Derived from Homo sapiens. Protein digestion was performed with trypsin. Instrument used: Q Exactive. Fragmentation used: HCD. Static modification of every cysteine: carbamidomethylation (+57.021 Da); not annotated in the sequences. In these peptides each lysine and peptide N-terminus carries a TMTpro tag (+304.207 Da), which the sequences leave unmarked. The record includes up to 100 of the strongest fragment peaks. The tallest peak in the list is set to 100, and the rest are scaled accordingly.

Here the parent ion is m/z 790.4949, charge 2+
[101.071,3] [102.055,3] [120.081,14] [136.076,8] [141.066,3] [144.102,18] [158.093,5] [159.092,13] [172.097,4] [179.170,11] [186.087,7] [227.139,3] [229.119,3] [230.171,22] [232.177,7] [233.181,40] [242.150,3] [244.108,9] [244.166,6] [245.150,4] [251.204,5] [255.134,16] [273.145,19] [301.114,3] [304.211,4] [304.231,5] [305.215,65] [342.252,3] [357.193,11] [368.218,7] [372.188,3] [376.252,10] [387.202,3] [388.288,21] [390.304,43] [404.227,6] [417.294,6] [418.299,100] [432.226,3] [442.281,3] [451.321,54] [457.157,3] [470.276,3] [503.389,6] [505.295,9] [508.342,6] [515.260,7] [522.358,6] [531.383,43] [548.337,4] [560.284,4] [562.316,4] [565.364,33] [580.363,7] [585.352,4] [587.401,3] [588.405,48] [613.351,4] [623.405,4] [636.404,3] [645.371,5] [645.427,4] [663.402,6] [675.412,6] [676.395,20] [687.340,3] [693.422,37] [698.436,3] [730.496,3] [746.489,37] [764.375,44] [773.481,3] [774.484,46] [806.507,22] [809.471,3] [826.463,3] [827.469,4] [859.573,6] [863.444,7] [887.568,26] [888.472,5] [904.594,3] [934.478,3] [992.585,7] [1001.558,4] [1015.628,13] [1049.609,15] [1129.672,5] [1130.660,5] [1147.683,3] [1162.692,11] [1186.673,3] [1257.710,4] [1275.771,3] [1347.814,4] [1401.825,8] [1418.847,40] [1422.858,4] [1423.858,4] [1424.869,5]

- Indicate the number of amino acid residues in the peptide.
  Residues: 8.

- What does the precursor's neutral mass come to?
  1578.975 Da, found by subtracting 1.00728 from the m/z and multiplying the difference by 2.

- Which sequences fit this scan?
  LLGWIQNK (secure, 99%)

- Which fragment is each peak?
  b_1 at 418.299, whole tag at 305.215, y_1 at 451.321, b_3 at 588.405, b_4 at 774.484, a_1 at 390.304, b_2 at 531.383, y_3 at 693.422, a_4 at 746.489, y_2 at 565.364, b_5 at 887.568, y_4 at 806.507, y_3-NH3 at 676.395, y_6 at 1049.609, b_6 at 1015.628, imm. W at 159.092, internal LGW at 357.193, y_7 at 1162.692, internal GW at 244.108, y_5 at 992.585, a_5 at 859.573, a_2 at 503.389, y_3-H2O at 675.412, b_7 at 1129.672, y_2-NH3 at 548.337, internal LGWI at 470.276, internal IQ at 242.150, imm. Q at 101.071

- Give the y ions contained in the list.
  y1, y2, y3, y4, y5, y6 and y7.